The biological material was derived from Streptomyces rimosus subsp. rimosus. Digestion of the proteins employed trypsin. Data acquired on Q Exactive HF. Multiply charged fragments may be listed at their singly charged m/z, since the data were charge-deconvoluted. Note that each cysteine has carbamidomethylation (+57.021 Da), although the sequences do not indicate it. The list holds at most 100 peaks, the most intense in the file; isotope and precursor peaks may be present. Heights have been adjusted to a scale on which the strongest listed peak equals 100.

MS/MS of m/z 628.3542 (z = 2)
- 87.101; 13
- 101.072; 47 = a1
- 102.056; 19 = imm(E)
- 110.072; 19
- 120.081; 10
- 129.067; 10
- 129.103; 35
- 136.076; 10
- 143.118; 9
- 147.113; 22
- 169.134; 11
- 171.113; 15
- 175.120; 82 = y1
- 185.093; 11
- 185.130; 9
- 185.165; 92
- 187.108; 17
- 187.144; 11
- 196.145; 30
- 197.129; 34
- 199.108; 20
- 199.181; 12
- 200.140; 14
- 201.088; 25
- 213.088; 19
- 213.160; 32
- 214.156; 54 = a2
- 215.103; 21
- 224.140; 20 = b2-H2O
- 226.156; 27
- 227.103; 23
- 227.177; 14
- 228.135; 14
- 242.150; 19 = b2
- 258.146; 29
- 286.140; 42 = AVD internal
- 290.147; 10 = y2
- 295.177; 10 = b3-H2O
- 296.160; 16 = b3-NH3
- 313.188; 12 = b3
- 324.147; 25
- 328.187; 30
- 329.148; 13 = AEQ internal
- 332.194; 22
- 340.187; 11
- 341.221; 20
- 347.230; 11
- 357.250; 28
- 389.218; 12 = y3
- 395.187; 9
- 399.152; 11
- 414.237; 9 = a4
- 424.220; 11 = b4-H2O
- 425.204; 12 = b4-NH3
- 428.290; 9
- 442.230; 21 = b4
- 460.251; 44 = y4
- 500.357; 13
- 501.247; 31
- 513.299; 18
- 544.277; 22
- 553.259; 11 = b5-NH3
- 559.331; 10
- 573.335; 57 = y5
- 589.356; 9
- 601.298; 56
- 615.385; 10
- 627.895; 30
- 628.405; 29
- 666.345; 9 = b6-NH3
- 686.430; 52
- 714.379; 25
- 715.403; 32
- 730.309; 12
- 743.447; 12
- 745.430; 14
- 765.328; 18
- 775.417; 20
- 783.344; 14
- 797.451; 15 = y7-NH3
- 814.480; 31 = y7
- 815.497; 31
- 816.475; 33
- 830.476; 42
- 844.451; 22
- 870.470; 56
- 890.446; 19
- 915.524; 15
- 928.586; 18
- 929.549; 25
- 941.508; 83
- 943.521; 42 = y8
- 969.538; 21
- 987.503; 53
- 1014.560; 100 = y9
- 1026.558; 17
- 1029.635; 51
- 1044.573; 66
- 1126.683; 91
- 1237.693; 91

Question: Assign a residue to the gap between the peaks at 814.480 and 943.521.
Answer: The match is glutamate (E): gap 129.041, residue mass 129.043.

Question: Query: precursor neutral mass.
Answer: It comes to 1254.694 Da, via (m/z − 1.00728) × 2.

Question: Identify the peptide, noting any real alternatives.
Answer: QLAEQLLAVDR, 99%

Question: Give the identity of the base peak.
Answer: Identity of m/z 1014.560: y9 - the last 9 residues (AEQLLAVDR), charge 1+.

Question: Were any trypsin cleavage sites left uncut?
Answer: Missed sites: 0.

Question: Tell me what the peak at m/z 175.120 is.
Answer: At m/z 175.120: y1, corresponding to the last residue (R), charge 1+.